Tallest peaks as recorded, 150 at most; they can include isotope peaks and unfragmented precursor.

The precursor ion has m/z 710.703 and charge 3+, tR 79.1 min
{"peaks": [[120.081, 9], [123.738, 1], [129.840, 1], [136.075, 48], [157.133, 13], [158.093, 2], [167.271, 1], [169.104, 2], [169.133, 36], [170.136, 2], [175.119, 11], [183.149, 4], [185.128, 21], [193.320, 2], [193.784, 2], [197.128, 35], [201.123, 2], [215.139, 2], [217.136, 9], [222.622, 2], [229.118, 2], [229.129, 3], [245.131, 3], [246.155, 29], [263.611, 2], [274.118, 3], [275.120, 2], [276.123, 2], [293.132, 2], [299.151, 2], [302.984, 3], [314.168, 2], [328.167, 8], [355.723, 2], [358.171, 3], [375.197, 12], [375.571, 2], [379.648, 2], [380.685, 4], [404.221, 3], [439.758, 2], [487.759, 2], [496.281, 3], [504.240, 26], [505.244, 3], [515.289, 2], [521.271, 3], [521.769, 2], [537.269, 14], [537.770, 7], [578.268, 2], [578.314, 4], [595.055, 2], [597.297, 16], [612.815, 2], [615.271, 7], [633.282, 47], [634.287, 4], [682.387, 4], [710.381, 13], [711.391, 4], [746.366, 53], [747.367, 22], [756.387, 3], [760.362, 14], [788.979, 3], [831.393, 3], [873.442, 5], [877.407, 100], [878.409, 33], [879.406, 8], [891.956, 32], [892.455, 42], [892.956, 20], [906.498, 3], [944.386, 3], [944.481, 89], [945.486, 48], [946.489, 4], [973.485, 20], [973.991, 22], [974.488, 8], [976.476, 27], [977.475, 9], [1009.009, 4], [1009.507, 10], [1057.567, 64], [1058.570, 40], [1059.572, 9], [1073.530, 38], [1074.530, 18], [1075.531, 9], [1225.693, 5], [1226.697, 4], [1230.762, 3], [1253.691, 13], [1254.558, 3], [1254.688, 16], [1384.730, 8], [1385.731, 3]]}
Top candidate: LAYPIRDDIPVMLEEEAR, 99%
Calculated monoisotopic mass: 2129.0827 Da | Share of listed intensity explained: 89% | Cleavages seen: 13 of 17 | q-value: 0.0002 | Protein match: UPF0434 protein THSYN_01405 (THSYN_01405, A0A2K8UGA7) | Protein positions: 34-51 | Measured neutral mass: 2129.087 Da
Marked peaks: 877.41 y7 | 944.48 b8 | 1057.57 b9 | 746.37 y6 | 945.49 b8 iso1 | 136.08 immonium Y | 633.28 y5 | 892.46 y15++ iso1 | 1058.57 b9 iso1 | 1073.53 y9 | 169.13 internal PV-CO | 197.13 internal PV | 878.41 y7 iso1 | 891.96 y15++ | 246.16 y2 | 976.48 y8 | 504.24 y4 | 747.37 y6 iso1 | 973.99 y16++ iso1 | 185.13 b2 | 892.96 y15++ iso2 | 973.49 y16++ | 1074.53 y9 iso1 | 597.30 internal PIRDD | 1254.69 b11 iso1 | 537.27 y9++ | 1253.69 b11 | 710.38 internal PIRDDI | 157.13 a2 | 375.20 y3 | 175.12 y1 | 217.14 internal ML-CO | 977.48 y8 iso1 | 1075.53 y9 iso2 | 1059.57 b9 iso2 | 1384.73 b12 | 974.49 y16++ iso2 | 879.41 y7 iso2 | 328.17 internal PVM | 537.77 y9++ iso1 | 615.27 y5-H2O | 1225.69 a11 | 634.29 y5 iso1 | 946.49 b8 iso2 | 711.39 internal PIRDDI iso1 | 1009.01 y17++ | 1226.70 a11 iso1 | 245.13 internal ML | 358.17 y3-NH3 | 1385.73 b12 iso1 | 505.24 y4 iso1 | 229.13 y2-NH3 | 201.12 internal DI-CO | 158.09 y1-NH3 | 229.12 internal DI | 170.14 internal PV-CO iso1

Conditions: Sampled organism(s): Candidatus Thiodictyon syntrophicum str. Cad16. The sample: strain: Cad16T; genome: GCA_002813775.1; material: cells from in situ dialysis bag culture; medium: autotrophic Pfennig's medium II; setting: Lake Cadagno chemocline, in situ. The digest was prepared with trypsin. Instrument and fragmentation method: Q Exactive, HCD.